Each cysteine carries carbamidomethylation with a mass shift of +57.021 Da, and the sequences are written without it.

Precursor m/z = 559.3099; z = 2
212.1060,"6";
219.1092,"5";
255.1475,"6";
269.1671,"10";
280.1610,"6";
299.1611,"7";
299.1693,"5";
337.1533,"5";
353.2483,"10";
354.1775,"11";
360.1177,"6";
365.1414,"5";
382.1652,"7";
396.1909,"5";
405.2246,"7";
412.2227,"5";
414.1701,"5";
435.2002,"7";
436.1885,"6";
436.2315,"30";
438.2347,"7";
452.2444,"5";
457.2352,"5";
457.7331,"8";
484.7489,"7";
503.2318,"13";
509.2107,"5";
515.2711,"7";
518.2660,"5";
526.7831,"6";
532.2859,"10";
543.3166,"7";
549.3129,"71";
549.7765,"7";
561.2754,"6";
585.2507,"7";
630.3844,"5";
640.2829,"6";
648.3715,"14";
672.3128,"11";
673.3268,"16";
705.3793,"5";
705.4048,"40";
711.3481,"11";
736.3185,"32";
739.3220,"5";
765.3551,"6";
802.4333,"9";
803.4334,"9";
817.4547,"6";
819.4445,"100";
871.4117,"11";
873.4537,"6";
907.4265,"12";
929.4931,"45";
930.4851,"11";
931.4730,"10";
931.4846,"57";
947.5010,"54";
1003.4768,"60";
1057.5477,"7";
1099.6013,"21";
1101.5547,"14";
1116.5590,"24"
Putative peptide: AVQNGVINFR
Posterior probability: 99%
Calculated mass: 1116.6040 Da; Error: +1.1 ppm; Explained intensity: 39%; Cleavages seen: 6 of 9; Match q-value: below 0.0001; Protein: Ig-like domain-containing protein (SAMN05444388_109157, A0A1M5S839); Organism: Flavobacterium johnsoniae
Ion assignments: 299.1693 = b3, 396.1909 = b4-NH3, 436.2315 = y3, 515.2711 = y9-NH3 2+, 532.2859 = y4-NH3, 549.3129 = y4, 648.3715 = y5, 705.4048 = y6, 802.4333 = y7-NH3, 803.4334 = y7-NH3 M+1, 819.4445 = y7, 930.4851 = y8-NH3, 947.5010 = y8

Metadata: Organism: Flavobacterium johnsoniae. Outer membrane or OMV proteins digested by FASP with trypsin; nanoLC (C18 Aurora 25 cm, 60 min gradient) on timsTOF Pro with DDA-PASEF. Protein digestion was performed with trypsin. Spectra were acquired on timsTOF Pro.